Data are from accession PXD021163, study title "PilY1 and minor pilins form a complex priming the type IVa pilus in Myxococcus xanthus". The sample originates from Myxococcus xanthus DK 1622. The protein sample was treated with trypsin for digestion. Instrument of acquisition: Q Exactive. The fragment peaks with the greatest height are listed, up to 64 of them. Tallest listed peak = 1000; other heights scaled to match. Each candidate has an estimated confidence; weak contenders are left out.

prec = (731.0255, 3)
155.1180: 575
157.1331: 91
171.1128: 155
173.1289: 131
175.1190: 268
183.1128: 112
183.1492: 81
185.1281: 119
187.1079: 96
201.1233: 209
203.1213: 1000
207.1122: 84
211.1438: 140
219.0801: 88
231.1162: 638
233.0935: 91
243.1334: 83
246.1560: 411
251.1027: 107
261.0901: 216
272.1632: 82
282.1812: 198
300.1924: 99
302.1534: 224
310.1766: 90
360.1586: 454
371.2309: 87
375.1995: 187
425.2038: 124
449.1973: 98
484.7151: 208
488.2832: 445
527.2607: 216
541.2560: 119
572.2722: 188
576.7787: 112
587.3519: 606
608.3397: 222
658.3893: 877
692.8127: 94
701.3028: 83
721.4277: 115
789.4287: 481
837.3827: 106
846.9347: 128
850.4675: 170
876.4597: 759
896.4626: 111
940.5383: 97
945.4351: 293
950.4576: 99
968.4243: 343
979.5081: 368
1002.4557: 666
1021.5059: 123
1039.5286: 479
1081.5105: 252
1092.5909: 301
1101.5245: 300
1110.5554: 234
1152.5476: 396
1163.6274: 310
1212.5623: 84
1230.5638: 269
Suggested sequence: MGLQQHSDALAYSMAVLEAR - 0.99
Modified residues: none | Backbone bonds with an ion: 13 of 19 | Residues the ladder does not order: M1-L3, Q4-D8
Matched peaks:
| m/z | ion |
|---|---|
| 157.1331 | internal-AL-CO |
| 171.1128 | internal-GL |
| 175.1190 | y(1) |
| 185.1281 | internal-AL |
| 219.0801 | internal-SM |
| 233.0935 | internal-YS-H2O |
| 243.1334 | internal-LE |
| 246.1560 | y(2) |
| 251.1027 | internal-YS |
| 302.1534 | b(3) |
| 375.1995 | y(3) |
| 449.1973 | b(8)++ |
| 484.7151 | b(9)++ |
| 488.2832 | y(4) |
| 541.2560 | b(10)++ |
| 576.7787 | b(11)++ |
| 587.3519 | y(5) |
| 658.3893 | y(6) |
| 692.8127 | b(13)-H2O++ |
| 789.4287 | y(7) |
| 876.4597 | y(8) |
| 968.4243 | b(9) |
| 1021.5059 | y(9)-H2O |
| 1039.5286 | y(9) |
| 1081.5105 | b(10) |
| 1110.5554 | y(10) |
| 1152.5476 | b(11) |
Further peaks fit a co-eluting peptide: VSIALEELGLQYK, 2+, precursor 731.91. Ions: b(2) 187.1079, b(3) 300.1924, y(2) 310.1766, b(4) 371.2309, y(5) 608.3397, y(6) 721.4277, y(7) 850.4675, y(8) 979.5081, y(9) 1092.5909, y(10) 1163.6274